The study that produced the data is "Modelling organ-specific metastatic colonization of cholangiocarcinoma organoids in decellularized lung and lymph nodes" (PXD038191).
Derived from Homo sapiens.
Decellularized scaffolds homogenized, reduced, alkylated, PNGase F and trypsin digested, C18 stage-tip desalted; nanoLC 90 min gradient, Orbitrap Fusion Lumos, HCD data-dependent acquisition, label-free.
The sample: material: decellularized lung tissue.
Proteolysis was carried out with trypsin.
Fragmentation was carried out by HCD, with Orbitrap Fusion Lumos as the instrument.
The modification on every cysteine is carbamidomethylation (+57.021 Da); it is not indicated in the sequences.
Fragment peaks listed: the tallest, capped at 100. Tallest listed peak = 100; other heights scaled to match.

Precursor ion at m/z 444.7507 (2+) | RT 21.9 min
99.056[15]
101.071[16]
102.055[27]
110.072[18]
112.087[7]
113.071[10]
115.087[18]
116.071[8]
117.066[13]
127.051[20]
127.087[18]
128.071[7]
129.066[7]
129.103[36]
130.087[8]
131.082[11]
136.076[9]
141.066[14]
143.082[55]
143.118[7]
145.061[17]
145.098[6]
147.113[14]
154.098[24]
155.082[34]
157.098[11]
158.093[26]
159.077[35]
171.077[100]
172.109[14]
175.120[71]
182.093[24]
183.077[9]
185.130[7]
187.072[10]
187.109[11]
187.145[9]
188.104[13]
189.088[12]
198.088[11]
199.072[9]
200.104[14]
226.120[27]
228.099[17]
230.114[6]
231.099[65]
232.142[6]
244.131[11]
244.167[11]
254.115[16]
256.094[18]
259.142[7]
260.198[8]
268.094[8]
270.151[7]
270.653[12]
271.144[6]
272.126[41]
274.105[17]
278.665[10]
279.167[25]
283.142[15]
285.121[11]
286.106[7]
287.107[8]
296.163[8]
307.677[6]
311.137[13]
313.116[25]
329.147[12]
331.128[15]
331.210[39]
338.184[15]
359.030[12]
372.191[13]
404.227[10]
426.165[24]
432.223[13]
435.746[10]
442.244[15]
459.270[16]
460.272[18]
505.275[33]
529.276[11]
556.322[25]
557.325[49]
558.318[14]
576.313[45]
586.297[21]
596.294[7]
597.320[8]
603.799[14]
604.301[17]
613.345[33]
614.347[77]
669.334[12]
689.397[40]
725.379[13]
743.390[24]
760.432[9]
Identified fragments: y1 = 175.12, y3 = 404.23, y4 = 505.28, y5 = 576.31, y6 = 689.40, y7 = 760.43, b2 = 200.10, y1-17 = 158.09, y2-17 = 259.14, b2-18 = 182.09, b2-17 = 183.08, b3-17 = 296.16, a1 = 101.07, a2 = 172.11, precursor-18^2+ = 435.75, imm. R-17 = 112.09
Candidate peptides: {"QALATQTR": "99%"}
Formula: C36H65N13O13
Calculated mass: 887.4825 Da
Precursor error: +4.9 ppm
Cleavages seen: 6 of 7
Specificity: one end was not made by the enzyme
Residues the ladder does not order: Q6-T7